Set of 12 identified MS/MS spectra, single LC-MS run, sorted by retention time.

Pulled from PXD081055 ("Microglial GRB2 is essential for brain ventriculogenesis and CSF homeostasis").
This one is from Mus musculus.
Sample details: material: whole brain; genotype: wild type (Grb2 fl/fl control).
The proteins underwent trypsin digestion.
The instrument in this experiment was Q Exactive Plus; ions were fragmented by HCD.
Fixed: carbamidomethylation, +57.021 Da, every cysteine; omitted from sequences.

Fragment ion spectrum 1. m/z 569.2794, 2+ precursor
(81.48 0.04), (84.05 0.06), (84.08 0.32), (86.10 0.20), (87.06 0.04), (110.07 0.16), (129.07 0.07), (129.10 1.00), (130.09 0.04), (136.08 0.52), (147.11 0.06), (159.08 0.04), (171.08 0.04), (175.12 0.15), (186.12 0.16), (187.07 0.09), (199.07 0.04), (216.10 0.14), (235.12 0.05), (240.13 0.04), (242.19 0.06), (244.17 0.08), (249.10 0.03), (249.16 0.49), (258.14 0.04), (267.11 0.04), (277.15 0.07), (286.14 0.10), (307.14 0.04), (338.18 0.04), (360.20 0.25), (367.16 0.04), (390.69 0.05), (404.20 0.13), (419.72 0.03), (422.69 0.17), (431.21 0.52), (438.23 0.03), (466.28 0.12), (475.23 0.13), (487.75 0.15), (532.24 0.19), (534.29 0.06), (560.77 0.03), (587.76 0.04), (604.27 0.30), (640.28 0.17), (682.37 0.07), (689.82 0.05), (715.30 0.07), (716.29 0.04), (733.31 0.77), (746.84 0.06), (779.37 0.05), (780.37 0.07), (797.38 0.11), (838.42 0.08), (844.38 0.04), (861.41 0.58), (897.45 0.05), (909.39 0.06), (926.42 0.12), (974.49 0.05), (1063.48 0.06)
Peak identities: [(175.12, "y1"), (360.20, "y3"), (475.23, "y4"), (604.27, "y5"), (733.31, "y6"), (367.16, "y6^2"), (861.41, "y7"), (431.21, "y7^2"), (974.49, "y8"), (487.75, "y8^2"), (277.15, "b2"), (534.29, "b4"), (715.30, "y6-H2O"), (844.38, "y7-NH3"), (422.69, "y7-NH3^2"), (249.16, "a2"), (560.77, "prec-NH3^2"), (159.08, "DA-CO internal"), (187.07, "DA internal"), (240.13, "KE-H2O internal"), (242.19, "LK internal"), (258.14, "KE internal"), (84.05, "E-H2O immonium"), (84.08, "K-NH3 immonium"), (86.10, "L/I immonium"), (87.06, "N immonium"), (136.08, "Y immonium")]
Match: YLKEEDANR
Conf.: high, 99%
Formula: C48H76N14O18; Precursor error: -1.7 ppm; From protein: Cell adhesion molecule 2 (Cadm2, Q8BLQ9); Organism: Mus musculus; Observed mass: 1136.544 Da

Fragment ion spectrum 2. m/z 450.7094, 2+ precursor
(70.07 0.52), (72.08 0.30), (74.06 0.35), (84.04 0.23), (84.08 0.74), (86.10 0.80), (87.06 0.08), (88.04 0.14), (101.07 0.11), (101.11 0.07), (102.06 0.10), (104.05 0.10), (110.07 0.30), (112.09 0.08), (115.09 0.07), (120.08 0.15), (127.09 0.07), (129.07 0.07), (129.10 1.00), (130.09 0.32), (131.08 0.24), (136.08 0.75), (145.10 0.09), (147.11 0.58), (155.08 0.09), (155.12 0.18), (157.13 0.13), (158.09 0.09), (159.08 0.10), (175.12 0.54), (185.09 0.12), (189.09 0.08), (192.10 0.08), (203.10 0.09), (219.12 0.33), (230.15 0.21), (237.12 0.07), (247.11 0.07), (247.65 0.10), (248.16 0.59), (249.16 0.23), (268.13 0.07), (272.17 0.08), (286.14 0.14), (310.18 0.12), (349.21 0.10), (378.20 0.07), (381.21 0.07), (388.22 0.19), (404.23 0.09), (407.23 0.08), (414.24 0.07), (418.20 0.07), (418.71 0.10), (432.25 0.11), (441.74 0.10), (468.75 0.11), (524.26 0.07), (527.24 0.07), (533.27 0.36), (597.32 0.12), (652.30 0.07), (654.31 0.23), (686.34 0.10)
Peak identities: [(147.11, "y1"), (310.18, "y2"), (381.21, "y3"), (654.31, "y6"), (247.11, "b2"), (129.10, "y1-H2O"), (130.09, "y1-NH3"), (219.12, "a2"), (418.71, "prec-CH4SO^2"), (72.08, "V immonium"), (84.08, "K-NH3 immonium"), (88.04, "D immonium"), (101.11, "K immonium"), (104.05, "M immonium"), (136.08, "Y immonium")]
Match: M[Oxidation]VSADAYK
Conf.: high, 98%
Formula: C38H61N9O14S; Precursor error: -1.8 ppm; From protein: 2',3'-cyclic-nucleotide 3'-phosphodiesterase (Cnp, P16330); Organism: Mus musculus; Observed mass: 899.404 Da

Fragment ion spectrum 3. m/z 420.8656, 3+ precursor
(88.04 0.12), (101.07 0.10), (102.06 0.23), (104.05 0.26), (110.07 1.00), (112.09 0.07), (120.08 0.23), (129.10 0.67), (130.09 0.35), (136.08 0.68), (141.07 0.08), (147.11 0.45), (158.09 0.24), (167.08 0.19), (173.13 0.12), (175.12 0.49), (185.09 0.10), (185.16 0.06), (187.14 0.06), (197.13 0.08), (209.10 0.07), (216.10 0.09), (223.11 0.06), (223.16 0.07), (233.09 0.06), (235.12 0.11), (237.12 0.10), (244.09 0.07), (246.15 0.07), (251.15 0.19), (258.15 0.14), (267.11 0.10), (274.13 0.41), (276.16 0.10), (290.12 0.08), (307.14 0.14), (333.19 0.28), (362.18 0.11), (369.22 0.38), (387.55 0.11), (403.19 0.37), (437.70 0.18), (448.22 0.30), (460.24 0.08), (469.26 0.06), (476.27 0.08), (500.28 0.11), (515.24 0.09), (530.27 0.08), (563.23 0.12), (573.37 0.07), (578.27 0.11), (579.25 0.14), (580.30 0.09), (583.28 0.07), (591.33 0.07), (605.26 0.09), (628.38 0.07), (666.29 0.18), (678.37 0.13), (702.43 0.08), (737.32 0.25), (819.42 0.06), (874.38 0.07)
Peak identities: [(175.12, "y1"), (246.15, "y2"), (333.19, "y3"), (448.22, "y4"), (666.29, "y6"), (737.32, "y7"), (874.38, "y8"), (437.70, "y8^2"), (216.10, "y4-NH3^2"), (158.09, "a2"), (88.04, "D immonium"), (104.05, "M immonium"), (110.07, "H immonium"), (112.09, "R-NH3 immonium")]
Match: NASIHASMDSAR at M+1
Conf.: fairly high, 90%
Formula: C49H82N18O19S; Observed mass: 1259.575 Da (M+1 peak)

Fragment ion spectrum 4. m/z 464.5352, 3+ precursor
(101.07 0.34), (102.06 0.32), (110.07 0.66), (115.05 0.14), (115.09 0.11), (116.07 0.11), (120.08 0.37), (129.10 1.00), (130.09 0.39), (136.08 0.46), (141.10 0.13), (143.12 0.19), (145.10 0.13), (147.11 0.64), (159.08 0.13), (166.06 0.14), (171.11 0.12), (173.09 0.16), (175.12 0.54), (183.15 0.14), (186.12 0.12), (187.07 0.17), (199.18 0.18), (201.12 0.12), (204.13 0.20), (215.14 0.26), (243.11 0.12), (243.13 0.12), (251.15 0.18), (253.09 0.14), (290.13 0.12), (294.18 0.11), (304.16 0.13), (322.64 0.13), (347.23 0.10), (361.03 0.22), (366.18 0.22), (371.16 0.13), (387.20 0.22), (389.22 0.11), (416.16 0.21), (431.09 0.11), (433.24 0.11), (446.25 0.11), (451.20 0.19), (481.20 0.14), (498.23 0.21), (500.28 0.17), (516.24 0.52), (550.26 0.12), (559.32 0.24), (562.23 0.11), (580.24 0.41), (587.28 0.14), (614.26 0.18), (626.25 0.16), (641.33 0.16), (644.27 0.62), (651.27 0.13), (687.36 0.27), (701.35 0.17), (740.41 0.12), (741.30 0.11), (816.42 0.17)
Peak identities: [(175.12, "y1"), (304.16, "y2"), (451.20, "y3"), (580.24, "y4"), (651.27, "y5"), (416.16, "b3"), (644.27, "b5"), (322.64, "b5^2"), (371.16, "b6^2"), (387.20, "y3-CH4SO"), (516.24, "y4-CH4SO"), (562.23, "y4-H2O"), (587.28, "y5-CH4SO"), (626.25, "b5-H2O"), (366.18, "DHL internal"), (481.20, "DHLD internal"), (102.06, "E immonium"), (110.07, "H immonium"), (136.08, "Y immonium")]
Match: YDHLDPAEM[Oxidation]ER
Conf.: high, 99%
Formula: C58H86N16O22S; Precursor error: +1.0 ppm; From protein: Heat shock 70 kDa protein 4L (Hspa4l, P48722); Organism: Mus musculus; Observed mass: 1390.584 Da

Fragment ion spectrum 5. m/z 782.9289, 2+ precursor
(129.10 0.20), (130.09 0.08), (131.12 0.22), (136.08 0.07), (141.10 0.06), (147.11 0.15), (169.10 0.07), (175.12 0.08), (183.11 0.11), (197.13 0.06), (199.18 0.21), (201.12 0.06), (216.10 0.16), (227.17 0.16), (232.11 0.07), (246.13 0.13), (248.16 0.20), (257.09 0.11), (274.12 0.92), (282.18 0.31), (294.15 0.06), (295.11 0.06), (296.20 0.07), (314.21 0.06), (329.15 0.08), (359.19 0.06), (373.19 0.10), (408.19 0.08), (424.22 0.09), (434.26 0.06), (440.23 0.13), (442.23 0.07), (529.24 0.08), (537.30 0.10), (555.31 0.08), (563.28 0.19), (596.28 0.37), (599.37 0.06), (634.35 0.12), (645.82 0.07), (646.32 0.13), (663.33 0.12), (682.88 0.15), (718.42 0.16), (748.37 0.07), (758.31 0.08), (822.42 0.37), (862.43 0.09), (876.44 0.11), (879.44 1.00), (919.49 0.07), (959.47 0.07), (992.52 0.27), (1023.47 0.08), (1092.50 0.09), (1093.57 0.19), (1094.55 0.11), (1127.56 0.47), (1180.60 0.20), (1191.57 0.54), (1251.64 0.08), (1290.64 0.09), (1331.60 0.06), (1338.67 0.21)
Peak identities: [(175.12, "y1"), (440.23, "y3"), (822.42, "y7"), (879.44, "y8"), (992.52, "y9"), (1093.57, "y10"), (1180.60, "y11"), (1251.64, "y12"), (1338.67, "y13"), (227.17, "b2"), (314.21, "b3"), (296.20, "b3-H2O"), (555.31, "b6-H2O"), (199.18, "a2"), (359.19, "LSAS internal")]
Match: ILSASTIGPEGVHQR
Conf.: high, 99%
Formula: C67H113N21O22; Precursor error: +4.1 ppm; From protein: Isoform 7 of PALM2-AKAP2 fusion protein (Pakap, O54931-7); Organism: Mus musculus; Observed mass: 1563.843 Da
Likely co-fragmented peptide: LCVPAM[Oxidation]NVNDSVTK, charge 2, m/z 782.38; its peaks: y1 147.11, y2 248.16, b2 274.12, b3 373.19, y4 434.26, y6 663.33, y8 876.44, y9 1023.47, y11 1191.57, y12 1290.64

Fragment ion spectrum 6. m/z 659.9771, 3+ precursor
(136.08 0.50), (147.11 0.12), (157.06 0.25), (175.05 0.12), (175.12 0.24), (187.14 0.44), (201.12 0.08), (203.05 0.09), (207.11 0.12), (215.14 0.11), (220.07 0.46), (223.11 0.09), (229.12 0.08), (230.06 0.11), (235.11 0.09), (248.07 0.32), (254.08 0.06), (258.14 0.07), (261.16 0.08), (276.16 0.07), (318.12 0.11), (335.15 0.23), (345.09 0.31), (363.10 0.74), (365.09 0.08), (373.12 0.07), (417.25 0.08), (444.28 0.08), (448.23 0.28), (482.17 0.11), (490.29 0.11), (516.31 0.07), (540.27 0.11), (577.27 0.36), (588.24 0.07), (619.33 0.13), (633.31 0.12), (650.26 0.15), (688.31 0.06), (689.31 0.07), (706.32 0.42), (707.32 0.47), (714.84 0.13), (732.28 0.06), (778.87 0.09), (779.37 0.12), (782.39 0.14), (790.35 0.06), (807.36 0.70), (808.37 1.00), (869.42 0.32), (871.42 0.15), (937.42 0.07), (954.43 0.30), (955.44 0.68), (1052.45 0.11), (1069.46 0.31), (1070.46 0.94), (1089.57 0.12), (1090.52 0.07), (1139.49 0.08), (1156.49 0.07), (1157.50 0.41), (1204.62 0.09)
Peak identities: [(147.11, "y1"), (276.16, "y2"), (490.29, "y4"), (619.33, "y5"), (782.39, "y6"), (869.42, "y7"), (215.14, "b2"), (258.14, "y2-H2O"), (187.14, "a2"), (136.08, "Y immonium")]
Match: TIKSPCDSGYSYETIEK
Conf.: fairly high, 90%
Formula: C85H132N20O32S; Precursor error: +2.9 ppm; From protein: Microtubule-associated protein 1B (Map1b, P14873); Organism: Mus musculus; Observed mass: 1976.909 Da
Likely co-fragmented peptide: CSDFTEEICR, charge 2, m/z 658.77; its peaks: y1 175.12, b2 248.07, y2 335.15, b3 363.10, y3 448.23, y4 577.27, y5 706.32, y6 807.36, y7 954.43, y8 1069.46, y9 1156.49

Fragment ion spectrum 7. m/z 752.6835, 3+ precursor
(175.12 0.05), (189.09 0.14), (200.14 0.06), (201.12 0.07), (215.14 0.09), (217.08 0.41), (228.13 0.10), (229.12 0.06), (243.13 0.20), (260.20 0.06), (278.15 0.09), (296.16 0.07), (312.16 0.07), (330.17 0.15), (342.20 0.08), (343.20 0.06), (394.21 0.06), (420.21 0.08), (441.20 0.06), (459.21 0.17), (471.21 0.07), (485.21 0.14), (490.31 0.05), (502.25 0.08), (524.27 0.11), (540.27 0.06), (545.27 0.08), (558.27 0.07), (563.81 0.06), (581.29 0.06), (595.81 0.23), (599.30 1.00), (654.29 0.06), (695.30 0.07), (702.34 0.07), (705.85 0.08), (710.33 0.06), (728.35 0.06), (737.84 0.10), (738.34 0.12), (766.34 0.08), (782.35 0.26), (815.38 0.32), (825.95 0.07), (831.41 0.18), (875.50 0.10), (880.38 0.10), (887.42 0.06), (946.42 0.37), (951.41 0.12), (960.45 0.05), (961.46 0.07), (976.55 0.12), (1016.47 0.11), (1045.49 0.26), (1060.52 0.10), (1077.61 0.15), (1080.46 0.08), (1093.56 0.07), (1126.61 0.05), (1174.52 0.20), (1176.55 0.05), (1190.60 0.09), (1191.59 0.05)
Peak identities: [(420.21, "y4"), (695.30, "y6"), (766.34, "y7"), (880.38, "y8"), (951.41, "y9"), (1080.46, "y10"), (737.84, "y14^2"), (654.29, "b6"), (782.35, "b7"), (1176.55, "b11"), (702.34, "y7-CH4SO"), (887.42, "y9-CH4SO"), (705.85, "y14-CH4SO^2"), (738.34, "y14^2 isotope")]
Match: EPAPCVQPPTVEANAM[Oxidation]QTGDK
Conf.: fairly high, 90%
Formula: C93H150N26O35S2; Precursor error: +3.9 ppm; From protein: Breast carcinoma-amplified sequence 1 homolog (Bcas1, Q80YN3); Organism: Mus musculus; Observed mass: 2255.029 Da

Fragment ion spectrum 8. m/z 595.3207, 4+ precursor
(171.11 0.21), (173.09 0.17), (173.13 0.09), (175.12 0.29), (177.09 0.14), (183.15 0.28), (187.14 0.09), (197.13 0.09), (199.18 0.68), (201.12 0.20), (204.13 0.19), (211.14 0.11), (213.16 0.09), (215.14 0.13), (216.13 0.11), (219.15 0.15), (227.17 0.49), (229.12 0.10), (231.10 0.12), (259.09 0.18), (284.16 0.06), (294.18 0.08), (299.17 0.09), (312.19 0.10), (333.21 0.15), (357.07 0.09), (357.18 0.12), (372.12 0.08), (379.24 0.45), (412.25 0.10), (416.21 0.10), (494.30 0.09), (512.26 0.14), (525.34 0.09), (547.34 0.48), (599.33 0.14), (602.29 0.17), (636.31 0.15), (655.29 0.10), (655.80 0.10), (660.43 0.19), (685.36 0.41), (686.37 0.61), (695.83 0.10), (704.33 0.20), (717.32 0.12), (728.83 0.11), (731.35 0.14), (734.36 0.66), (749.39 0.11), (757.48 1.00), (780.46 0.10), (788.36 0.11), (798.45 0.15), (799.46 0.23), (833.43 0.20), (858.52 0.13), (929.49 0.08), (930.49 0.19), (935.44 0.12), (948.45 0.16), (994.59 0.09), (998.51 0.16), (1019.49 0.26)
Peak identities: [(333.21, "y3"), (547.34, "y5"), (660.43, "y6"), (757.48, "y7"), (379.24, "y7^2"), (858.52, "y8"), (216.13, "b2"), (173.09, "b3^2"), (416.21, "b4"), (602.29, "b5"), (717.32, "b6"), (788.36, "b7"), (704.33, "b13^2"), (215.14, "y4-NH3^2")]
Match: SKEAWDAGKFASEITPITISVK
Conf.: high, 99%
Formula: C108H172N26O34; Precursor error: +0.3 ppm; From protein: Acetyl-CoA acetyltransferase, mitochondrial (Acat1, Q8QZT1); Organism: Mus musculus; Observed mass: 2377.254 Da
Likely co-fragmented peptide: GIADVPEWFR, charge 2, m/z 595.30; its peaks: b2 171.11, y1 175.12, b4 357.18, y5 734.36, y6 833.43, y7 948.45, y8 1019.49

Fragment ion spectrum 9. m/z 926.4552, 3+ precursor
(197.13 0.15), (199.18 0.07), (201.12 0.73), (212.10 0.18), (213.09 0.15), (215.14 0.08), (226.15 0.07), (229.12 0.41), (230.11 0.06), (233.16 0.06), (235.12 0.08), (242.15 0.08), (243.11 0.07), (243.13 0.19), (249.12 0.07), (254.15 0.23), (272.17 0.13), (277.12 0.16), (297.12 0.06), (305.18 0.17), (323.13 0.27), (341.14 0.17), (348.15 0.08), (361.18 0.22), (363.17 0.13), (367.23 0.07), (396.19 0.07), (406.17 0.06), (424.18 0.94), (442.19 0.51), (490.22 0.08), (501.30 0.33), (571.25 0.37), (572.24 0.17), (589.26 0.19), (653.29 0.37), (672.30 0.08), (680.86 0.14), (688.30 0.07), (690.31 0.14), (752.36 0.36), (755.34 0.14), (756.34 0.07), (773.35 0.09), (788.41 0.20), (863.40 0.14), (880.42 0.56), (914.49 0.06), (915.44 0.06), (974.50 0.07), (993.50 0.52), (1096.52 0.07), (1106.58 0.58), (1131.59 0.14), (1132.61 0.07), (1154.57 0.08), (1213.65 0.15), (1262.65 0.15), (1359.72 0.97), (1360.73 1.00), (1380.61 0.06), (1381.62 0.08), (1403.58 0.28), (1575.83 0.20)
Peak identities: [(305.18, "y3"), (501.30, "y5"), (914.49, "y9"), (1213.65, "y11"), (1575.83, "y14"), (788.41, "y14^2"), (974.50, "y18^2"), (1096.52, "y20^2"), (229.12, "b2"), (242.15, "y5-H2O^2"), (201.12, "a2")]
Match: DIIEDEDGIAMPHQWLEGNLPVSAK
Conf.: fairly high, 90%
Formula: C122H189N31O41S; Precursor error: +2.1 ppm; From protein: Diacylglycerol kinase delta (Dgkd, E9PUQ8); Organism: Mus musculus; Observed mass: 2776.344 Da

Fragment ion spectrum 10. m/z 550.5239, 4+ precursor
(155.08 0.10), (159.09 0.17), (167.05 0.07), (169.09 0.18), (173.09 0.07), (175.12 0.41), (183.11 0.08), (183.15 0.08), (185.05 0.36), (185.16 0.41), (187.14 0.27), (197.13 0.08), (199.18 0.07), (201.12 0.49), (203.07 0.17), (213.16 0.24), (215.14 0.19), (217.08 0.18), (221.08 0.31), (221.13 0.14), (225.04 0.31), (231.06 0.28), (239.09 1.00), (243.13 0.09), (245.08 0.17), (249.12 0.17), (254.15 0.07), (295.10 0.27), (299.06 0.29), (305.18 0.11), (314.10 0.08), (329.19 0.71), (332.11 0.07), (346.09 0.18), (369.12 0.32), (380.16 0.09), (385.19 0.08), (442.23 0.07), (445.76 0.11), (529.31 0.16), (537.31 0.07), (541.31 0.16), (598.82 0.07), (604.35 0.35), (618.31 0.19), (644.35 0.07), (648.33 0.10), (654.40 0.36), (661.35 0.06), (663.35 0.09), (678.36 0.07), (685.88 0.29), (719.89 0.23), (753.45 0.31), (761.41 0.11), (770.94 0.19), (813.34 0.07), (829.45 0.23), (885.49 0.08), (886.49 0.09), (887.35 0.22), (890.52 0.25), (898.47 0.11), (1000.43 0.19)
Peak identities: [(305.18, "y3"), (442.23, "y4"), (541.31, "y5"), (654.40, "y6"), (753.45, "y7"), (890.52, "y8"), (445.76, "y8^2"), (604.35, "y11^2"), (685.88, "y12^2"), (770.94, "y14^2"), (231.06, "b2"), (346.09, "b3"), (201.12, "y2-NH3"), (203.07, "a2"), (314.10, "DES-H2O internal"), (332.11, "DES internal")]
Match: DDDESPGLYGFLHVIVHSAK
Conf.: high, 99%
Formula: C99H147N25O32; Precursor error: +1.0 ppm; From protein: Active breakpoint cluster region-related protein (Abr, Q5SSL4); Organism: Mus musculus; Observed mass: 2198.066 Da

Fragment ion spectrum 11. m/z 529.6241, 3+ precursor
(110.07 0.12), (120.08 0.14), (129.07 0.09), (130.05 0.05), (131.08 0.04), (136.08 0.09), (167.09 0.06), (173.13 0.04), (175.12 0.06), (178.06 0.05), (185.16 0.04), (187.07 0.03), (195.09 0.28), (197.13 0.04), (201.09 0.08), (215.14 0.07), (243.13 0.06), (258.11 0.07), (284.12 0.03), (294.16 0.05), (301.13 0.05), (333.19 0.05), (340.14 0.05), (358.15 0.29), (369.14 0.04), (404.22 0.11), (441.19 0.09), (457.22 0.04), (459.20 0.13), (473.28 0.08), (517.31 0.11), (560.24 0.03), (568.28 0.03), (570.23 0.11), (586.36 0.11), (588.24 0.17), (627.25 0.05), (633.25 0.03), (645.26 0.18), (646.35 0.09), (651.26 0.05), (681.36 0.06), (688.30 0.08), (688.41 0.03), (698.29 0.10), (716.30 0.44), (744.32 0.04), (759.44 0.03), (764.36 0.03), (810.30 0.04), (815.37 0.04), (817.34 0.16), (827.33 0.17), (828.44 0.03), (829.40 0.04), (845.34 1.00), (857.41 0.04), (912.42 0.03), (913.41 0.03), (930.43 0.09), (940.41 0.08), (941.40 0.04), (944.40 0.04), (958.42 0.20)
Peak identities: [(175.12, "y1"), (333.19, "y3"), (404.22, "y4"), (517.31, "y5"), (646.35, "y6"), (759.44, "y7"), (568.28, "b4"), (681.36, "b5"), (120.08, "F immonium"), (136.08, "Y immonium")]
Match: KEYFIFLELATGR
Conf.: fairly high, 90%
Formula: C76H115N17O20; Precursor error: +0.0 ppm; From protein: CaM kinase-like vesicle-associated protein (Camkv, Q3UHL1); Organism: Mus musculus; Observed mass: 1585.850 Da

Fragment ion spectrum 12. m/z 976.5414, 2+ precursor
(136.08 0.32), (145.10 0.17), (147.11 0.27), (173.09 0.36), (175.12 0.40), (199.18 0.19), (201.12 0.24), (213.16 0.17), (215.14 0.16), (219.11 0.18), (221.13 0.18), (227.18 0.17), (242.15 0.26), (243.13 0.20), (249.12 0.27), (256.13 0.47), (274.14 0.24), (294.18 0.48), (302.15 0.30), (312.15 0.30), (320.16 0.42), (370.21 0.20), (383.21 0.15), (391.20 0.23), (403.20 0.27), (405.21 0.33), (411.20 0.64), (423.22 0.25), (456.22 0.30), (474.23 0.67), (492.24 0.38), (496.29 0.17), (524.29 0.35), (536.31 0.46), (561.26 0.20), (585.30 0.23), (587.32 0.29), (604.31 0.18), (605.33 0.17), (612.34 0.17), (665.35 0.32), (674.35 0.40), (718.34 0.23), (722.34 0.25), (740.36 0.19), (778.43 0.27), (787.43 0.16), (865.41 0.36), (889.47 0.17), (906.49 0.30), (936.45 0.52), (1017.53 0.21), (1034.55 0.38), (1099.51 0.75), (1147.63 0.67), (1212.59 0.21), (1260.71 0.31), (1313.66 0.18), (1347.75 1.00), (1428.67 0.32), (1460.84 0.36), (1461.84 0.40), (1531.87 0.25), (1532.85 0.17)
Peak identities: [(147.11, "y1"), (294.18, "y2"), (423.22, "y3"), (536.31, "y4"), (665.35, "y5"), (778.43, "y6"), (906.49, "y7"), (1034.55, "y8"), (1147.63, "y9"), (1260.71, "y10"), (1347.75, "y11"), (1460.84, "y12"), (1531.87, "y13"), (173.09, "b2"), (274.14, "b3"), (492.24, "b5"), (605.33, "b6"), (405.21, "y3-H2O"), (889.47, "y7-NH3"), (1017.53, "y8-NH3"), (256.13, "b3-H2O"), (403.20, "b4-H2O"), (474.23, "b5-H2O"), (587.32, "b6-H2O"), (674.35, "b7-H2O"), (787.43, "b8-H2O"), (145.10, "a2"), (199.18, "IL-CO internal"), (201.12, "IS internal"), (215.14, "LE-CO internal"), (219.11, "FA internal"), (221.13, "TF-CO internal"), (227.18, "IL internal"), (242.15, "LQ internal"), (243.13, "LE internal"), (249.12, "TF internal"), (302.15, "ATF-H2O internal"), (320.16, "ATF internal"), (370.21, "LQQ internal"), (391.20, "ATFA internal"), (1461.84, "y12 isotope")]
Match: TATFAISILQQLEIEFK
Conf.: high, 99%
Formula: C91H146N20O27; Precursor error: +0.8 ppm; From protein: Eukaryotic initiation factor 4A-II (Eif4a2, P10630); Organism: Mus musculus; Observed mass: 1951.068 Da